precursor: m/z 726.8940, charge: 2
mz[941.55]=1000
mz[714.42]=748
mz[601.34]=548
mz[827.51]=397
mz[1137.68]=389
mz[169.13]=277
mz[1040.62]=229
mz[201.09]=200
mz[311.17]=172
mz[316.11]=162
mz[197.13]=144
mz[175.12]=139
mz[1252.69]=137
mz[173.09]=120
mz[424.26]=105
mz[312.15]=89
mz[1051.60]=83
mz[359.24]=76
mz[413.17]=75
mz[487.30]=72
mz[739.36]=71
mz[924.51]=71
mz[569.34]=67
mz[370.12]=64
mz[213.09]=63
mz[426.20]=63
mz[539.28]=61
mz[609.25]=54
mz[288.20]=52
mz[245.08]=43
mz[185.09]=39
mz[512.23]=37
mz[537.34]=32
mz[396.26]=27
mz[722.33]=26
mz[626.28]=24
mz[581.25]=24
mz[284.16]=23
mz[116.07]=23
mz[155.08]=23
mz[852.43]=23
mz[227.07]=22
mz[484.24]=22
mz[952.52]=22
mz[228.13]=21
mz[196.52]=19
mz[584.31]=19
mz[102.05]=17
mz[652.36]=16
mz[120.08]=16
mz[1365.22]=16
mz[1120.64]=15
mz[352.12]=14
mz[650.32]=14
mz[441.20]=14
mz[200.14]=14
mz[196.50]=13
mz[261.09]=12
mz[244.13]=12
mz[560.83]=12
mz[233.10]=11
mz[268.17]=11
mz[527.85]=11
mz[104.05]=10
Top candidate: AEDPVNLINQAIR
Chance of being right: 99%
Theoretical neutral mass: 1451.7732 Da
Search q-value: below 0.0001
Protein's organism: Sordaria macrospora
Neutral mass: 1451.773 Da
Ions assigned:
102.05: E immonium
169.13: int PV-CO
173.09: a2
175.12: y1
185.09: int DP-CO
197.13: int PV
200.14: int NL-CO
201.09: b2
213.09: int DP
227.07: int ED-H2O
228.13: int NL
245.08: int ED
288.20: y2
311.17: int PVN
312.15: int DPV
316.11: b3
359.24: y3
413.17: b4
424.26: int PVNL
426.20: int DPVN
441.20: int EDPV
487.30: y4
512.23: b5
537.34: int PVNLI
560.83: y10-NH3(2+)
569.34: y10(2+)
584.31: y5-NH3
601.34: y5
609.25: b6-NH3
626.28: b6
714.42: y6
722.33: b7-NH3
739.36: b7
827.51: y7
941.55: y8
1040.62: y9
1120.64: y10-NH3
1137.68: y10
1252.69: y11

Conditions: The sample analysed here came from Sordaria macrospora. The sample: strain: R19027 (wild type); genotype: wild type; genome: PRJNA391581; material: mycelium; time: 7 days; medium: BMM liquid medium; method: trypsin digestion, pH 8. The peptides come from proteins digested with trypsin.